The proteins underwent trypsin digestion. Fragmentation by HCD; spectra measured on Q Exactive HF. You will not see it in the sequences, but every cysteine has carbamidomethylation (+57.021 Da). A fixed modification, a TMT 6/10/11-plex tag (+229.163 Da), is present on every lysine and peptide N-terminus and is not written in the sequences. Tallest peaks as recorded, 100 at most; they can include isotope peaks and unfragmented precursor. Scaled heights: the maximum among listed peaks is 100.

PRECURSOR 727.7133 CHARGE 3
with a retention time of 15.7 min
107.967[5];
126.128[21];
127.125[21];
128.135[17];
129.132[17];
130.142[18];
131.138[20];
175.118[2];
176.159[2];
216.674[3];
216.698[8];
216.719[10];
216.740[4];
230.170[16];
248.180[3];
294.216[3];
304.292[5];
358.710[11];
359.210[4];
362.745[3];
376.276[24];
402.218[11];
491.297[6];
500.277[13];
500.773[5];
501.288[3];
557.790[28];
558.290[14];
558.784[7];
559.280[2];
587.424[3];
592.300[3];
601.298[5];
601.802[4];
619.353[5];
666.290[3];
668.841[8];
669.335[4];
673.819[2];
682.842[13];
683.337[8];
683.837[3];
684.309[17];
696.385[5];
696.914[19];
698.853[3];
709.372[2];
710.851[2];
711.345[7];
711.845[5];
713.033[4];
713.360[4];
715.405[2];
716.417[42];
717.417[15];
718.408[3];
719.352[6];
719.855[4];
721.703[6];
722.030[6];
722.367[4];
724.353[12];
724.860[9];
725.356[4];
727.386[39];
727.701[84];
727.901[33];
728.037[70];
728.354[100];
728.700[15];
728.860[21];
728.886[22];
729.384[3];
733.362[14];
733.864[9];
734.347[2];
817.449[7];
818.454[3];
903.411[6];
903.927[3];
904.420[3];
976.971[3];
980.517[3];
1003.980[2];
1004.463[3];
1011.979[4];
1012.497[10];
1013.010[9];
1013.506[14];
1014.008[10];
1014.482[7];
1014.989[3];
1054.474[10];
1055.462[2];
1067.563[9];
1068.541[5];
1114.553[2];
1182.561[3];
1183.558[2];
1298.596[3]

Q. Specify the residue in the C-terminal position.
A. Residue: lysine (K).

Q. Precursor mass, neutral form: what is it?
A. Multiplying (m/z − 1.00728) by 3 gives a neutral mass of 2180.118 Da.

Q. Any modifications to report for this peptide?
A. No, there is none to report.

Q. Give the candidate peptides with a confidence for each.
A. KHCDDSYTPQDK [99%]

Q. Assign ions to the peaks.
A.
  126.128 reporter ion
  127.125 reporter ion
  128.135 reporter ion
  129.132 reporter ion
  130.142 reporter ion
  131.138 reporter ion
  230.170 intact tag
  294.216 b1^2
  358.710 y4^2
  359.210 y4^2+i
  362.745 b2^2
  376.276 y1
  491.297 y2
  500.277 b4^2
  557.790 b5^2
  558.290 b5^2+i
  587.424 b1
  592.300 b6-H2O^2
  601.298 b6^2
  601.802 b6^2+i
  619.353 y3
  673.819 b7-H2O^2
  682.842 b7^2
  683.337 b7^2+i
  683.837 b7^2+2i
  716.417 y4
  717.417 y4+i
  721.703 p-H2O^3
  724.353 b8-H2O^2
  724.860 b8-H2O^2+i
  725.356 b8-H2O^2+2i
  733.362 b8^2
  733.864 b8^2+i
  817.449 y5
  818.454 y5+i
  903.411 b11^2
  980.517 y6
  1067.563 y7
  1114.553 b5
  1182.561 y8
  1183.558 y8+i

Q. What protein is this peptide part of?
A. Oxygen-dependent coproporphyrinogen-III oxidase, mitochondrial (Cpox, Q3B7D0), residues 360 to 371.

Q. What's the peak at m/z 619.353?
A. m/z 619.353 = y3; the last 3 residues (QDK), charge 1+.

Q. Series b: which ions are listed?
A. b1, b2, b4, b5, b6, b7, b8 and b11.

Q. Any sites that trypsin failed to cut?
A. The missed-cleavage count is 1, with no cut after K1.